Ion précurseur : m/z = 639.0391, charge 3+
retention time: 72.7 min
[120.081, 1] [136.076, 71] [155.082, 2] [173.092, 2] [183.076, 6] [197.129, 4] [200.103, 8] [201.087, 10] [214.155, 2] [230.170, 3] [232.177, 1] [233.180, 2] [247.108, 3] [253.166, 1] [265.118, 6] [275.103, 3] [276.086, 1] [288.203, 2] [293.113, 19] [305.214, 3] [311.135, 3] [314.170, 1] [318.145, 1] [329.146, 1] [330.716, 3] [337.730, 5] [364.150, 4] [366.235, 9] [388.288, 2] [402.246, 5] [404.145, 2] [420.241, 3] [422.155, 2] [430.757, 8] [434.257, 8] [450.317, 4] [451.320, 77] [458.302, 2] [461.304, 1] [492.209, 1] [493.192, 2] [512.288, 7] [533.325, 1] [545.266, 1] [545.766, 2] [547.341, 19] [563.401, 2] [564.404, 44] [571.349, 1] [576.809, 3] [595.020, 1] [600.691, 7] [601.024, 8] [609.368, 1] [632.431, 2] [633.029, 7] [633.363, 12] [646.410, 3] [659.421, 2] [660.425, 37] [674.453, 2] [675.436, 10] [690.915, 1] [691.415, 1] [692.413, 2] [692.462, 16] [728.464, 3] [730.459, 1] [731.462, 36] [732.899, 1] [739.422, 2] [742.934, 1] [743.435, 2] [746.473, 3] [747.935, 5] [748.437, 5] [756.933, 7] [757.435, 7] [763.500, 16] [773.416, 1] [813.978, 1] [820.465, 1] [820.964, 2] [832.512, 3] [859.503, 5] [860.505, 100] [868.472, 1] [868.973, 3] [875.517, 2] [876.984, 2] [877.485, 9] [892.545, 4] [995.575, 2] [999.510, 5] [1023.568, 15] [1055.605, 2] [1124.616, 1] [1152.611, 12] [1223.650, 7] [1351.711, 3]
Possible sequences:
1. (+304.21)-EIIAEYEAQIK(+304.21): confident, 99%
Modified residues: a TMTpro tag on the N-terminus and a TMTpro tag on K11 | Formula: C75[13C]14H145N15[15N]4O26 | Theoretical neutral mass: 1914.0959 Da | Precursor error: -0.2 ppm | Matched intensity: 76% | Backbone bonds with an ion: 10 of 10 | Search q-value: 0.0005 | Protein match: SLIT-ROBO Rho GTPase-activating protein 3 (Srgap3, Q812A2) | Protein's organism: Mus musculus | Observed mass: 1914.095 Da | Order taken from the database: none
Fragment matches: immonium Y at 136.076, int. AE-28 at 173.092, int. AE-18 at 183.076, int. AQ at 200.103, int. AE at 201.087, int. EY-28 at 265.118, int. EY-18 at 275.103, int. EY at 293.113, cleaved tag at 305.214, int. EAQ-18 at 311.135, int. IAE at 314.170, int. EAQ at 329.146, int. AEY at 364.150, int. EYE-18 at 404.145, int. EYE at 422.155, b1 at 434.257, y1 at 451.320, int. YEAQ at 492.209, int. AEYE at 493.192, b2 at 547.341, y2 at 564.404, a3 at 632.431, prec-17^3 at 633.363, b3 at 660.425, y3-18 at 674.453, y3-17 at 675.436, y3 at 692.462, b4 at 731.462, y4-17 at 746.473, y4 at 763.500, a5 at 832.512, b5 at 860.505, y5-17 at 875.517, y5 at 892.545, a6 at 995.575, b6 at 1023.568, y6 at 1055.605, a7 at 1124.616, b7 at 1152.611, b8 at 1223.650, b9 at 1351.711

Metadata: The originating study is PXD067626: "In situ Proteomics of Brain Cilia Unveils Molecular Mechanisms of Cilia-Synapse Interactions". The sample derives from Mus musculus. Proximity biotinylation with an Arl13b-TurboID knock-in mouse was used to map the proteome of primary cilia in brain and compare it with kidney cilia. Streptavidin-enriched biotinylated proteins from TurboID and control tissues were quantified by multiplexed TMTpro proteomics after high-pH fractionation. The proteins had been digested by trypsin. Dissociation method: HCD.